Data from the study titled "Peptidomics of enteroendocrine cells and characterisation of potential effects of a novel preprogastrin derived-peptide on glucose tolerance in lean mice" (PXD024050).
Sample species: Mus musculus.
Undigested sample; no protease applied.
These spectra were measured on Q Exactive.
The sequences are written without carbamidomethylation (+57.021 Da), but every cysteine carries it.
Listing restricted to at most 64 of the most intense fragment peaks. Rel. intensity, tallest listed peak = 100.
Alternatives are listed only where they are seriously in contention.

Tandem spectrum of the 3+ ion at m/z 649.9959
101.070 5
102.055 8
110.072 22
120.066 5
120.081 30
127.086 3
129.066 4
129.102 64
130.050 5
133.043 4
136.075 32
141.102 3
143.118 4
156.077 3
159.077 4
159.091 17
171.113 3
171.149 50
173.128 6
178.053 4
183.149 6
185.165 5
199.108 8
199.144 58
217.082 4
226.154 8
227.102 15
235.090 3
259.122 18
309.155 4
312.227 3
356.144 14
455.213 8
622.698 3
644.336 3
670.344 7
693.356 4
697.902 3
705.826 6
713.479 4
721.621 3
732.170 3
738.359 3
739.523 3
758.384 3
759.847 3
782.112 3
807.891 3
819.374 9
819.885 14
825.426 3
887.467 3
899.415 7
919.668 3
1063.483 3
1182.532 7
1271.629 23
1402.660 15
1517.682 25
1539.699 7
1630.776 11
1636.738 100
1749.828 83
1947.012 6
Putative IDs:
* VVLPEEVSKDNPKFMDT, 0.99
Modifications: none
Error: -0.0 ppm
Bond coverage: 8 of 16
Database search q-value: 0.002
Protein match: Clusterin (Clu, Q06890)
Taxon: Mus musculus
Precursor neutral mass: 1946.966 Da
Residues whose order the peaks leave open: E6-V7, S8-N11, P12-M15
Peak assignments:
* 102.055 = y1-H2O
* 120.066 = y1
* 120.081 = imm(F)
* 171.149 = a2
* 199.108 = internal PE-CO
* 199.144 = b2
* 217.082 = y2-H2O
* 226.154 = internal PK
* 227.102 = internal PE
* 235.090 = y2
* 312.227 = b3
* 356.144 = internal PEE
* 455.213 = internal PEEV
* 705.826 = y12²⁺
* 738.359 = y6
* 1182.532 = y10
* 1539.699 = y13
* 1636.738 = y14
* 1749.828 = y15